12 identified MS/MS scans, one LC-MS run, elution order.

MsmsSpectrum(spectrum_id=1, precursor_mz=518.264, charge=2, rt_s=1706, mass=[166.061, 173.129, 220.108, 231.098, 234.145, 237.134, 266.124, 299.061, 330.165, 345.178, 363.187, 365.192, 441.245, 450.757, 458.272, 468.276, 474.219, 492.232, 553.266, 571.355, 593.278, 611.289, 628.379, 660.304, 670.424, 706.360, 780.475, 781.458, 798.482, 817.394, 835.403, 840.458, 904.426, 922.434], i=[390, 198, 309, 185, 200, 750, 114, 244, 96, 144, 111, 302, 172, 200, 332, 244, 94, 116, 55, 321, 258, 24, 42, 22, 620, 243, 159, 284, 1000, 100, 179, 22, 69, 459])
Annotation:
173.13 → a2
234.15 → y2
330.17 → b3
345.18 → y3-H2O
363.19 → y3
474.22 → y4-H2O
492.23 → y4
593.28 → y5
706.36 → y6
817.39 → y7-H2O
835.40 → y7
904.43 → y8-H2O
922.43 → y8
Match: ISELTEESK 99%
Modified residues: none; Molecular formula: C43H74N10O19; Protein: Leucine-rich repeat-containing protein DDB_G0290503 isoform X1 (LOC106569441, A0ABM3CUI0); Residues: 290-298
Probably mixed in: VHQVLPVSR, 2+, precursor 517.81. Ions: b2 237.13, b3 365.19, y4 458.27, y5 571.36, y6 670.42, y7 798.48

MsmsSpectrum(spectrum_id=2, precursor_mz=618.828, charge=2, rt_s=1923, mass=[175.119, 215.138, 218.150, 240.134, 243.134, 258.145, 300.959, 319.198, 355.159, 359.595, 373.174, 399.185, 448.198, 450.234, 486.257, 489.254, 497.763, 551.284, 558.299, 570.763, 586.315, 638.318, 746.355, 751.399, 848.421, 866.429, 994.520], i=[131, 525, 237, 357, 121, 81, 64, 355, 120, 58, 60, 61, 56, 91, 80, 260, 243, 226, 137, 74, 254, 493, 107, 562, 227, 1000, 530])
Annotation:
215.14 → a2
218.15 → y2
240.13 → internal EK-H2O
243.13 → b2
258.15 → internal EK
319.20 → y3
355.16 → internal EKD-H2O
373.17 → internal EKD
450.23 → y4
486.26 → b4
489.25 → y9-NH3 2+
497.76 → y9 2+
551.28 → y5
638.32 → y6
751.40 → y7
848.42 → y8-H2O
866.43 → y8
994.52 → y9
Match: LEKDLSTMTAK 99%
Modified residues: none; Molecular formula: C52H93N13O19S

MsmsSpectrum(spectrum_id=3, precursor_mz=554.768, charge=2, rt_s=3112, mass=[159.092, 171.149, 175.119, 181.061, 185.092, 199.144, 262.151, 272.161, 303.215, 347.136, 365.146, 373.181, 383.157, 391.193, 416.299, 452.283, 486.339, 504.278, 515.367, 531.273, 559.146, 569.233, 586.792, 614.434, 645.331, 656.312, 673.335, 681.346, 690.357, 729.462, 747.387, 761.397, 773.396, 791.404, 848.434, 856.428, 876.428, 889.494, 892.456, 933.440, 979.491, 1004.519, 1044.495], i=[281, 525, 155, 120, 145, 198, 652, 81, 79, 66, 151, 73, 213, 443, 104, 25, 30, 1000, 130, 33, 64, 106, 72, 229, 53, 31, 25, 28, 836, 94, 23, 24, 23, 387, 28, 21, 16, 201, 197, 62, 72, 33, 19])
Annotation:
159.09 → imm(W)
175.12 → y1
262.15 → y2
373.18 → y3-H2O
391.19 → y3
504.28 → y4
673.34 → y5-NH3
690.36 → y5
773.40 → y6-H2O
791.40 → y6
892.46 → y7
979.49 → y8
Match: ESTTWLESR 99%
Modified residues: none; Molecular formula: C47H73N13O18; Protein: Alpha-2-macroglobulin isoform X1 (LOC106612536, A0ABM3FAW8); Residues: 1079-1087
Probably mixed in: VVTAVEGDC[Carbamidomethyl]DVVLRK, 3+, precursor 553.96. Ions: b2 199.14, y2 303.22, y3 416.30, y4 515.37, y5 614.43, y6 729.46, y7 889.49, y8 1004.52

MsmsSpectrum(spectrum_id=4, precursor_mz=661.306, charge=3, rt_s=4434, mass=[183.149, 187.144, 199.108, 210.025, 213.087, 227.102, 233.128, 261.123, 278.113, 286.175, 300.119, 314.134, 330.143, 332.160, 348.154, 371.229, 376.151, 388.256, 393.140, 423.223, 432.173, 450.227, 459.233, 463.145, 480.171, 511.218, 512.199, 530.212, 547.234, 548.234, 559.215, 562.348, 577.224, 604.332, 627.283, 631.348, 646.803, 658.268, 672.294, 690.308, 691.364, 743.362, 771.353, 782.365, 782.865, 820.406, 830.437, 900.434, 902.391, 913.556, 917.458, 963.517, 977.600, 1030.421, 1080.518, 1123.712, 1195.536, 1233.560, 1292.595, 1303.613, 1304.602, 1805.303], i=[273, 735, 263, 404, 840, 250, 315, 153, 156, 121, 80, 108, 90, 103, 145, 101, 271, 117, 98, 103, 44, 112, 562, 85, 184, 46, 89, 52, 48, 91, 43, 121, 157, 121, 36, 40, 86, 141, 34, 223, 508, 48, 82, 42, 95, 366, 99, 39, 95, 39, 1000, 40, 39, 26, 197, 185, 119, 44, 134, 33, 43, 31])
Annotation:
199.11 → internal PE-CO
213.09 → internal PD
227.10 → internal PE
233.13 → internal YP-CO
261.12 → internal YP
278.11 → b2
300.12 → internal DSP
314.13 → internal PES
371.23 → y3-NH3
376.15 → internal PDY
388.26 → y3
393.14 → b3
423.22 → internal PIPD
432.17 → internal SSEQ
450.23 → y8-H2O 2+
459.23 → y8 2+
463.15 → b4-NH3
480.17 → b4
530.21 → internal PESSE
559.22 → b5-H2O
577.22 → b5
604.33 → y5
646.80 → y11 2+
658.27 → internal PESSEQ
672.29 → b6-H2O
690.31 → b6
691.36 → y6
743.36 → y13-NH3 2+
820.41 → y7
900.43 → y8-NH3
902.39 → b8
917.46 → y8
1080.52 → y9
1195.54 → y10
1292.60 → y11
Match: YNDSPIPDYPESSEQLK 99%
Modified residues: none; Molecular formula: C87H128N20O33; Protein: Plasma protease C1 inhibitor isoform X1 (LOC106609962, A0ABM3F5N5); Residues: 56-72

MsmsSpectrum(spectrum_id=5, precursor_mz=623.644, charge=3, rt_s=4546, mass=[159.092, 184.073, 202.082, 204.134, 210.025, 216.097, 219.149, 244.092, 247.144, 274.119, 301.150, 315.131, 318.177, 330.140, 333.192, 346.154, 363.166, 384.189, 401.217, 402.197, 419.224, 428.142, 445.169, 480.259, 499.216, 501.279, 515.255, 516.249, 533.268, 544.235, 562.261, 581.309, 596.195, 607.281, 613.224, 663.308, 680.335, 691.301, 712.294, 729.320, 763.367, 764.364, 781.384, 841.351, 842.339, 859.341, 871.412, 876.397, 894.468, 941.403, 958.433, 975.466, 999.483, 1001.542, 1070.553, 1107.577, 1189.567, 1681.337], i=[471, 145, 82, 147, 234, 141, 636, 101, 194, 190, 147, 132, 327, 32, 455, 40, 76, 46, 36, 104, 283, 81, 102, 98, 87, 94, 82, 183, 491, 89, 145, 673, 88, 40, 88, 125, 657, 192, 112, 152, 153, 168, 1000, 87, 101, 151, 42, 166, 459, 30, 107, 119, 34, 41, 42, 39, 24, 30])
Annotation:
184.07 → internal SN-H2O
202.08 → internal SN
204.13 → y2
216.10 → internal NT
219.15 → a2
244.09 → internal NE
247.14 → b2
301.15 → y3-NH3
315.13 → internal NEA
318.18 → y3
330.14 → internal NTN
363.17 → internal TFN
401.22 → y4-H2O
402.20 → y4-NH3
419.22 → y4
445.17 → internal SNNE
515.26 → y5-H2O
533.27 → y5
562.26 → b5
663.31 → y6-NH3
680.34 → y6
691.30 → b6
763.37 → y7-H2O
764.36 → y7-NH3
781.38 → y7
894.47 → y8
958.43 → b9-NH3
1107.58 → y10
Match: FVSNNEANVLTFNTNGK 99%
Modified residues: none; Molecular formula: C81H125N23O28

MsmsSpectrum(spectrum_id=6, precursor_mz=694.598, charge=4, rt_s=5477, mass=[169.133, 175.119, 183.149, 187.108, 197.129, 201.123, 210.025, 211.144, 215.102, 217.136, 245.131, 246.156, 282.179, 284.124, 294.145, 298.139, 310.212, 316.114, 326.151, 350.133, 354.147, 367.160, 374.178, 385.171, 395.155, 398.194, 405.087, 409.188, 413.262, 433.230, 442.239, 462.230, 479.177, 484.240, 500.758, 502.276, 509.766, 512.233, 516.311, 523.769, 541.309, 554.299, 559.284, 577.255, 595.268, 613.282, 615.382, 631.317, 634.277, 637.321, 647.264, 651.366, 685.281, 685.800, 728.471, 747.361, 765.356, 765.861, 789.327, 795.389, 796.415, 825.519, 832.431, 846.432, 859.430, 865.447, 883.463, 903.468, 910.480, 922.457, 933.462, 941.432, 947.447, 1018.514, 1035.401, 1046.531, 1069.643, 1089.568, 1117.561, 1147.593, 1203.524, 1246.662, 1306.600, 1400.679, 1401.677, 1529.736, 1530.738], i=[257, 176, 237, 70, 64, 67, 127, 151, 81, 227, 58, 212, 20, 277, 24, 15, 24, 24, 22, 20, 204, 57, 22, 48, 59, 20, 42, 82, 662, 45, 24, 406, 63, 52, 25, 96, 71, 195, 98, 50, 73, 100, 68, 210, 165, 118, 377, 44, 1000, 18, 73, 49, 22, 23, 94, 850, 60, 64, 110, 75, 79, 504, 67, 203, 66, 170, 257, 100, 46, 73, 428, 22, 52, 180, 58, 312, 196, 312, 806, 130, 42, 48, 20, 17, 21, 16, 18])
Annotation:
175.12 → y1
187.11 → a2
201.12 → internal VT
215.10 → b2
246.16 → y2
284.12 → internal PGE
316.11 → internal GEE
433.23 → b9-H2O 2+
442.24 → b9 2+
462.23 → y4
512.23 → internal PGEEV
523.77 → b10 2+
541.31 → b5
559.28 → b11 2+
577.26 → y5
613.28 → internal PGEEVT
634.28 → y6
747.36 → y7
765.36 → b15 2+
765.86 → b15 2+ isotope
846.43 → y8
883.46 → b9
933.46 → y9
1046.53 → b10
1089.57 → a11
1117.56 → b11
1147.59 → y11
1246.66 → y12
1400.68 → b14
1401.68 → b14 isotope
1529.74 → b15
1530.74 → b15 isotope
Match: VDAVRPSASYAPGEEVTLSVIGDSEAR 99%
Modified residues: none; Molecular formula: C118H191N33O44; Protein: Complement C3 isoform X1 (LOC106564830, A0A1S3L7F1); Residues: 559-585

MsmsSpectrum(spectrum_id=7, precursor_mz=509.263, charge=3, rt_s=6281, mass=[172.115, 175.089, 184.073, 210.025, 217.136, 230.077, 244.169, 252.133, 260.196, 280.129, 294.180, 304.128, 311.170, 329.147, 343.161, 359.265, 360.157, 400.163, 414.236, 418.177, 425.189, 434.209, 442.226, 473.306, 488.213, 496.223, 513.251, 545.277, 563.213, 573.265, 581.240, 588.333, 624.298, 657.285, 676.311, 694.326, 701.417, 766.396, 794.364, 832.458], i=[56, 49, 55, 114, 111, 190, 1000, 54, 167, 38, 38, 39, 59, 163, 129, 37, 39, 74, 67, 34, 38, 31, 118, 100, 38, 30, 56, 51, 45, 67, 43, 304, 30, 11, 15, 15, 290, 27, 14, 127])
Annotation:
175.09 → a2
260.20 → y2
329.15 → internal DNV
343.16 → internal IDN
359.27 → y3
360.16 → internal MID
442.23 → internal IDNV
473.31 → y4
581.24 → b6
588.33 → y5
676.31 → b7-H2O
694.33 → b7
701.42 → y6
832.46 → y7
Match: MAYSAGLMIDNVLK 99%
Modified residues: none; Molecular formula: C67H112N16O20S2

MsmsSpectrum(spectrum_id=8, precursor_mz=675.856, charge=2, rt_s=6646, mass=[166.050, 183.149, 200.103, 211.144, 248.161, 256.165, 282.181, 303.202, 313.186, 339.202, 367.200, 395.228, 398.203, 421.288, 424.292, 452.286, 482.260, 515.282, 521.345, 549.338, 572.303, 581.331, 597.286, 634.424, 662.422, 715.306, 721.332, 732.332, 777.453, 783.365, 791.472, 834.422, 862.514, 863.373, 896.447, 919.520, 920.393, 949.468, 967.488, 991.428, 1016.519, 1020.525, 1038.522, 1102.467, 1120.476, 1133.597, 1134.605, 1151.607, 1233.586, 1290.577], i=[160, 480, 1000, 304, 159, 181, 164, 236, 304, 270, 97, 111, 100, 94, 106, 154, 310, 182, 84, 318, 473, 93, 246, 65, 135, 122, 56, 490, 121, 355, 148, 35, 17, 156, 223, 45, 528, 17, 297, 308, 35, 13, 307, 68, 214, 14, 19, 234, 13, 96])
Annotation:
200.10 → b2
248.16 → y2
256.17 → internal LAA
313.19 → b3
367.20 → b4-NH3
395.23 → y3
482.26 → y4
597.29 → y5
783.37 → y6
896.45 → y7
949.47 → y8-H2O
967.49 → y8
1038.52 → y9
1133.60 → y10-H2O
1134.61 → y10-H2O isotope
1151.61 → y10
Match: AQLAALWDSFTK 99%
Modified residues: none; Molecular formula: C63H95N15O18; Protein: Apolipoprotein A-IV (APOA4, B5XCQ3); Residues: 241-252

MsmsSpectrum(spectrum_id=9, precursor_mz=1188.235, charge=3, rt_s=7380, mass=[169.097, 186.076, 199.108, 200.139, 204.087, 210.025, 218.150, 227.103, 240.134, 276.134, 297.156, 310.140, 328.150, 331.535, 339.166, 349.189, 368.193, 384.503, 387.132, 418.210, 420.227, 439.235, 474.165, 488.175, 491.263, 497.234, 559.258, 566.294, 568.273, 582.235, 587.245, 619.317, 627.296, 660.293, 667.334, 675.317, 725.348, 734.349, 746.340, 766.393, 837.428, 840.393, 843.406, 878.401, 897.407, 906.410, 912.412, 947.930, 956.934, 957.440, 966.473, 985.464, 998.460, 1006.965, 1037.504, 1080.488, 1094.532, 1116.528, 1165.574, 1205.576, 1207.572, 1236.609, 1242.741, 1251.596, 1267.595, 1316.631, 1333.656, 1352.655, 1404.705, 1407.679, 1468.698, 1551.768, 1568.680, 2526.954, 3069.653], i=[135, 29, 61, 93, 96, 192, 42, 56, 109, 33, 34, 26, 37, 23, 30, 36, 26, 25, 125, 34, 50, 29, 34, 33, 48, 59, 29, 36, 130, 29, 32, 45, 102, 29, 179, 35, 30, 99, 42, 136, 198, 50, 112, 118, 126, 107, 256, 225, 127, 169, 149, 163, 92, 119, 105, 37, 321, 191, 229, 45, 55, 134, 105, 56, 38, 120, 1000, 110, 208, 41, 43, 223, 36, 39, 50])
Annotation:
169.10 → internal AP
199.11 → b2
200.14 → y2-H2O
218.15 → y2
227.10 → internal PE
240.13 → internal APA
276.13 → internal FQ
297.16 → internal PAAG
310.14 → b3-H2O
328.15 → b3
349.19 → y3
368.19 → internal PAAGA
387.13 → internal PEC[Carbamidomethyl]
418.21 → internal AFQA
420.23 → y4
474.17 → internal PEC[Carbamidomethyl]S
488.18 → b4
491.26 → y5
497.23 → internal PAAGAE
619.32 → y6
627.30 → b11 2+
667.33 → y14 2+
725.35 → b13-H2O 2+
734.35 → b13 2+
766.39 → y7
837.43 → y8
840.39 → b15-H2O 2+
912.41 → b17-H2O 2+
947.93 → b18-H2O 2+
956.93 → b18 2+
957.44 → b18 2+ isotope
966.47 → y9
1037.50 → y10
1094.53 → y11
1116.53 → b10
1165.57 → y12
1236.61 → y13
1316.63 → y14-NH3
1333.66 → y14
1352.66 → b12
1404.71 → y15
1551.77 → y16
Match: TPEC[Carbamidomethyl]SLSEVIHVDTEGSAVFAPAAGAEAFQAAMAK 99%
Modified residues: carbamidomethylation on C4; Molecular formula: C154H240N40O53S2; Protein: Apolipoprotein B-100 (LOC106571178, A0A1S3M854); Residues: 86-120

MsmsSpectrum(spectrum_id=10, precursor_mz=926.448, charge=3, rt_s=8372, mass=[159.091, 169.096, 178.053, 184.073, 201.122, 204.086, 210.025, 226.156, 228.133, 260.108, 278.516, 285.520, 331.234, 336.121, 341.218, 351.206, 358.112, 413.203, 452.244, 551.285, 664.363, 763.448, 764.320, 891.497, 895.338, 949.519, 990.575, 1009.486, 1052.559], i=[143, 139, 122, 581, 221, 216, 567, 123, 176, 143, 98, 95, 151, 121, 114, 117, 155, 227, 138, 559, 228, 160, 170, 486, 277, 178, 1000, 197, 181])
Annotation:
201.12 → internal TV
228.13 → internal VQ
336.12 → internal DYG
341.22 → internal IVQ
413.20 → internal PTVD
551.29 → y5
664.36 → y6
763.45 → y7
764.32 → b13 2+
891.50 → y8
895.34 → b7
990.58 → y9
Match: FEHAC[Carbamidomethyl]YSPTVDYGFIVQVISMSVK 90%
Modified residues: carbamidomethylation on C5; Molecular formula: C127H189N29O37S2; Protein: Complement C4 (LOC106573398, A0ABM3EVL7); Residues: 1594-1617

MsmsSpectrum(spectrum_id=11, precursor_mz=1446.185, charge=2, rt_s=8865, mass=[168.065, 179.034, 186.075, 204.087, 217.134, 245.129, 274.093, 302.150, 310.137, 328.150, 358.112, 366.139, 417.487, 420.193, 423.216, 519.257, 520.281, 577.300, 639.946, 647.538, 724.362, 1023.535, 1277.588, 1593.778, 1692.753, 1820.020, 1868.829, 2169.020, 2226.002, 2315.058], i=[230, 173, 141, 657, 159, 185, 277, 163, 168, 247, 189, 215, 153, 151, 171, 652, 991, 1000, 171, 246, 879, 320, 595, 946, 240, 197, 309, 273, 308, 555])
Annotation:
217.13 → internal PF-CO
245.13 → internal PF
302.15 → internal FGP
310.14 → internal PTE-H2O
328.15 → internal PTE
423.22 → y3
519.26 → b5-H2O
520.28 → y4
577.30 → y5
724.36 → y6
1023.54 → y8
1593.78 → y13
1868.83 → b17
2315.06 → b20
Match: [Gln->pyro-Glu]-QLNPTETGEMVDGDRLEWLFGPFEK 90%
Modified residues: cyclisation to pyroglutamate on the N-terminus; Molecular formula: C130H191N31O42S; Protein: Plasma protease C1 inhibitor (LOC106602690, A0A1S3RGH0); Residues: 157-181

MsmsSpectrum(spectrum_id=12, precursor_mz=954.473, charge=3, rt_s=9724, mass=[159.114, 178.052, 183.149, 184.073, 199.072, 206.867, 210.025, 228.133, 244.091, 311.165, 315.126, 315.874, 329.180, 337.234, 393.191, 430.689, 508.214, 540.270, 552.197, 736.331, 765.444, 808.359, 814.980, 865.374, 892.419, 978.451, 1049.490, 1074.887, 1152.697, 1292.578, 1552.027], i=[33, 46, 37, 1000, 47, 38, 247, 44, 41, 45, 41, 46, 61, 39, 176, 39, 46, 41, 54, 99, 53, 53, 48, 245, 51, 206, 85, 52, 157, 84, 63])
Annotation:
199.07 → b2-NH3
329.18 → b3
393.19 → y3
508.21 → y4
540.27 → b5-NH3
736.33 → y6
765.44 → b7-H2O
865.37 → y7
978.45 → y8
1049.49 → y9
1292.58 → y11
Match: NTLVELLSELTQVENEAIELDDMSR 90%
Modified residues: none; Molecular formula: C120H201N31O47S; Protein: Somatostatin-1A (SMS1A, B5XB41); Residues: 51-75

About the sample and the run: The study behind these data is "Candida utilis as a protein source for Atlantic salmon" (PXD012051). The sample was prepared from Salmo salar. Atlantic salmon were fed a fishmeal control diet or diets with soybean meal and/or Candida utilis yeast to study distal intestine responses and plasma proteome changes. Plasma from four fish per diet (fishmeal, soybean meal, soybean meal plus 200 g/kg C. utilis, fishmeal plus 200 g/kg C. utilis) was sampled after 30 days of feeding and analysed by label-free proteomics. Enzyme: trypsin. The spectra were recorded on Q Exactive.